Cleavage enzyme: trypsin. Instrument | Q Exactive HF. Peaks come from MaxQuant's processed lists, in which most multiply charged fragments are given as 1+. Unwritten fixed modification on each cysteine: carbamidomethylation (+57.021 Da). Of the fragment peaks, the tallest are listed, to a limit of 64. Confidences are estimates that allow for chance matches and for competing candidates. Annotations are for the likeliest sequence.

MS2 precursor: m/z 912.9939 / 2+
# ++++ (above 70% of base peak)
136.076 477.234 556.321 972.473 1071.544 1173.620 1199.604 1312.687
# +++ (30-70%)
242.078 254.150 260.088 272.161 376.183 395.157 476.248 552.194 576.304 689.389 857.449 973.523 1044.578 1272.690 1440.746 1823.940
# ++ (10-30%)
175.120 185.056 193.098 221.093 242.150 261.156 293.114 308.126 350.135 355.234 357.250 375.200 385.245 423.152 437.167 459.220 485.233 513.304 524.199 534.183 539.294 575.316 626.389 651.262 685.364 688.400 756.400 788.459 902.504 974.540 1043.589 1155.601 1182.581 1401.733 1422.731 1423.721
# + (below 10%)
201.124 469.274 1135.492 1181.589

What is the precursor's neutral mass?
That works out to 1823.973 Da: (m/z − 1.00728) × 2.

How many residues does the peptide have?
17 residues.

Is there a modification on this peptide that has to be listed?
Negative.

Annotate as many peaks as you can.
556.321 -> y5; 1199.604 -> y11; 1071.544 -> y10; 1312.687 -> y12; 972.473 -> y9; 254.150 -> b3-H2O; 857.449 -> y8; 1440.746 -> y13; 272.161 -> b3; 242.150 -> int. IQ; 685.364 -> y6; 385.245 -> b4; 1423.721 -> y13-NH3; 1182.581 -> y11-NH3; 756.400 -> y7; 513.304 -> b5; 357.250 -> a4; 1422.731 -> y13-H2O; 175.120 -> y1; 355.234 -> int. LIQ; 626.389 -> b6; 539.294 -> y5-NH3; 201.124 -> int. SL; 1181.589 -> y11-H2O

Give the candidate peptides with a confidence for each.
ASLIQLQVDTAEPVNAR (prob. 99%)

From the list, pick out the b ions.
b3, b4, b5 and b6.

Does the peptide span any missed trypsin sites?
Zero missed sites.

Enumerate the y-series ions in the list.
y1, y5, y6, y7, y8, y9, y10, y11, y12 and y13.